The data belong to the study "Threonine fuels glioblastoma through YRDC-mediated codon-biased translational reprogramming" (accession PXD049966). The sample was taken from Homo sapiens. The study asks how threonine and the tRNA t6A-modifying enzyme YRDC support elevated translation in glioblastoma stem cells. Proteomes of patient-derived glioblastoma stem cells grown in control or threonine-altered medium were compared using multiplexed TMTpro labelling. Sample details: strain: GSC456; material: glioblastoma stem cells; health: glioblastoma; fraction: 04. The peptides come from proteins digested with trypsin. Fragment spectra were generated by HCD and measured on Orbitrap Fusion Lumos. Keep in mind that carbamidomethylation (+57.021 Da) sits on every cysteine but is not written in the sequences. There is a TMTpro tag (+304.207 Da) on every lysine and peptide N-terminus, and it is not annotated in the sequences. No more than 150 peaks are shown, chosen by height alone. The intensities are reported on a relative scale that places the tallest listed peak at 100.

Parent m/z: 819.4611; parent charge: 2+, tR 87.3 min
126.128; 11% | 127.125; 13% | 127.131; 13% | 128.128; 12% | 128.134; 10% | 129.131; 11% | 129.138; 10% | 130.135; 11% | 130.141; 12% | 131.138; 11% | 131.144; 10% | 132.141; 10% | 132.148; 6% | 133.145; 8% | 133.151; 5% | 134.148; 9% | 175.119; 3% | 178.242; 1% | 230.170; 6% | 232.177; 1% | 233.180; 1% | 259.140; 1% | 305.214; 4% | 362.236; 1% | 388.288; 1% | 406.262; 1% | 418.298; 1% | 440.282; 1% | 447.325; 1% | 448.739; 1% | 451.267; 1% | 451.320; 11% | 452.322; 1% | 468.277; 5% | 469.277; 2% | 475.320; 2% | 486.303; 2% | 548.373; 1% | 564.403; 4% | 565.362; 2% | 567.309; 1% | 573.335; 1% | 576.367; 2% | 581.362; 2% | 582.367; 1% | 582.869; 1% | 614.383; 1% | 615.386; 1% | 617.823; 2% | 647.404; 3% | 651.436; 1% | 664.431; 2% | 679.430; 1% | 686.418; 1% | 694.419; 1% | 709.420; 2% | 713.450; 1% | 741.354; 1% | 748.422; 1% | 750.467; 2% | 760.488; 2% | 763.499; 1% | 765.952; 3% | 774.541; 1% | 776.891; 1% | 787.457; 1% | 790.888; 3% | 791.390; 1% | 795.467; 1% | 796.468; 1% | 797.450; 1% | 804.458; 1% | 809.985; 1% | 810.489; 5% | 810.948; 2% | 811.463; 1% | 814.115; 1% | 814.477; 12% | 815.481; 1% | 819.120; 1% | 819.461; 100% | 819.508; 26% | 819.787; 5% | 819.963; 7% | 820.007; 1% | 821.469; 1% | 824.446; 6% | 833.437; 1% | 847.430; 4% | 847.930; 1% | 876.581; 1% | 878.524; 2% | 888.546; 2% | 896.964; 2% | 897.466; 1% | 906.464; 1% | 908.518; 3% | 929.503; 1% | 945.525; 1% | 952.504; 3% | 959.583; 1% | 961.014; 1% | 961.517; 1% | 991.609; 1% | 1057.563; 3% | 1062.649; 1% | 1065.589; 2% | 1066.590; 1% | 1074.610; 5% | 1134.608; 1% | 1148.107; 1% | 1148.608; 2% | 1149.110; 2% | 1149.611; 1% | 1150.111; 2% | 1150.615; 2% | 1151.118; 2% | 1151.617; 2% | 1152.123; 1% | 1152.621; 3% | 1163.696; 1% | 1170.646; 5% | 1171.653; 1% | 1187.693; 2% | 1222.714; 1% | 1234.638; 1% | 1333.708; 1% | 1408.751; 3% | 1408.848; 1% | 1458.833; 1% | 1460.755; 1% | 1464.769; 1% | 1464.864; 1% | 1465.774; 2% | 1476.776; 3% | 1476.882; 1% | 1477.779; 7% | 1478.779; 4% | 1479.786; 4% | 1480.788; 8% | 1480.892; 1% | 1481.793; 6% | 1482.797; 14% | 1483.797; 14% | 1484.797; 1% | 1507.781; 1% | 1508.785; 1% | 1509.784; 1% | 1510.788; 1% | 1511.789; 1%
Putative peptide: YLQDQLSPLTR
Est. probability: 99%
Modified residues: only the fixed ones | Chemical formula: C67[13C]7H121N17[15N]2O22 | Calculated monoisotopic mass: 1636.9109 Da | Intensity explained: 59% | Cleavages seen: 8 of 10 | From protein: TNFAIP3-interacting protein 1 (TNIP1, Q15025) | Position in protein: 397-407 | Organism: Homo sapiens | Order not fixed by the main ion series: P8-T10
Labelled peaks: 126.128: reporter ion, 127.125: reporter ion, 127.131: reporter ion, 128.128: reporter ion, 128.134: reporter ion, 129.131: reporter ion, 129.138: reporter ion, 130.135: reporter ion, 130.141: reporter ion, 131.138: reporter ion, 131.144: reporter ion, 132.141: reporter ion, 132.148: reporter ion, 133.145: reporter ion, 133.151: reporter ion, 134.148: reporter ion, 175.119: y(1), 259.140: y(2)-NH3, 305.214: whole tag, 440.282: a(1), 468.277: b(1), 469.277: b(1) M+1, 486.303: y(4), 573.335: y(5), 581.362: b(2), 582.367: b(2) M+1, 686.418: y(6), 709.420: b(3), 797.450: y(7)-NH3, 810.948: prec-NH3^2, 814.477: y(7), 815.481: y(7) M+1, 819.461: prec^2, 819.963: prec^2 M+1, 824.446: b(4), 929.503: y(8), 952.504: b(5), 1057.563: y(9), 1065.589: b(6), 1066.590: b(6) M+1, 1134.608: b(7)-H2O, 1152.621: b(7), 1170.646: y(10), 1171.653: y(10) M+1